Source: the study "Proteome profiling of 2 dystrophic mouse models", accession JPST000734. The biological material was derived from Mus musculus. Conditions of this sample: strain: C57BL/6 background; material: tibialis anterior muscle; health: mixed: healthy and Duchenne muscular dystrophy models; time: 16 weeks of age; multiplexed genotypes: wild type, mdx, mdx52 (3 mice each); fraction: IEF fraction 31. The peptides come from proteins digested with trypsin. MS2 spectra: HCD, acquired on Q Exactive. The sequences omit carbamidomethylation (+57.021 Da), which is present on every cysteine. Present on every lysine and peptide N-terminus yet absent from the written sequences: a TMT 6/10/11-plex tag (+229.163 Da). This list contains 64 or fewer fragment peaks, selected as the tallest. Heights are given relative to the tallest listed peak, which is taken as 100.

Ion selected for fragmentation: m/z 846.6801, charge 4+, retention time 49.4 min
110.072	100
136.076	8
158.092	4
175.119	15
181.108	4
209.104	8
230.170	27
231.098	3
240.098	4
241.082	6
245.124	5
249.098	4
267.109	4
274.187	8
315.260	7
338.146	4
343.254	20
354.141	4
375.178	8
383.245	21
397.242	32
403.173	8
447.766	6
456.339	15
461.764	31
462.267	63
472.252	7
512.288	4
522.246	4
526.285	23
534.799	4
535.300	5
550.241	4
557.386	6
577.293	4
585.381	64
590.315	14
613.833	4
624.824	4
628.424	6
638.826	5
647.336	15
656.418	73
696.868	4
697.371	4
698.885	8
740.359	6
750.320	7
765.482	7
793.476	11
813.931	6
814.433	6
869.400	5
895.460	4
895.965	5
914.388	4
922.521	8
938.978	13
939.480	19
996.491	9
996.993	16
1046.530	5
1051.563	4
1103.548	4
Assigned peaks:
y1: 175.119
y4: 462.267
y5: 577.293
y6: 740.359
y7: 869.400
y8^2: 613.833
y10^2: 698.885
y12^2: 813.931
y13^2: 895.460
y14^2: 938.978
y15^2: 996.491
b1: 343.254
b2: 456.339
b3: 585.381
b4: 656.418
b5: 793.476
b5^2: 397.242
b6: 922.521
b6^2: 461.764
b7: 1051.563
b7^2: 526.285
b8^2: 590.315
b9^2: 647.336
b10^2: 696.868
y1-NH3: 158.092
y2-NH3: 245.124
b9-NH3^2: 638.826
a1: 315.260
a3: 557.386
a4: 628.424
a5: 765.482
int. AH-CO: 181.108
int. AH: 209.104
int. TE: 231.098
int. HE-H2O: 249.098
int. HE: 267.109
int. EAH: 338.146
Imm-H: 110.072
Imm-Y: 136.076
whole tag: 230.170
b10^2 13C: 697.371
y12^2 13C: 814.433
y13^2 13C: 895.965
y14^2 13C: 939.480
y15^2 13C: 996.993
Best match: LLEAHEEQNVDSYTEAVKEYDSISR
Estimated confidence: confident
Elemental formula: C141[13C]8H233N35[15N]2O52
Precursor error: -0.6 ppm
Bonds covered: 20 of 24
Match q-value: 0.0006
Protein match: Alpha-soluble NSF attachment protein (Napa, Q9DB05)
Protein positions: 247-271
Species: Mus musculus
Observed mass: 3382.691 Da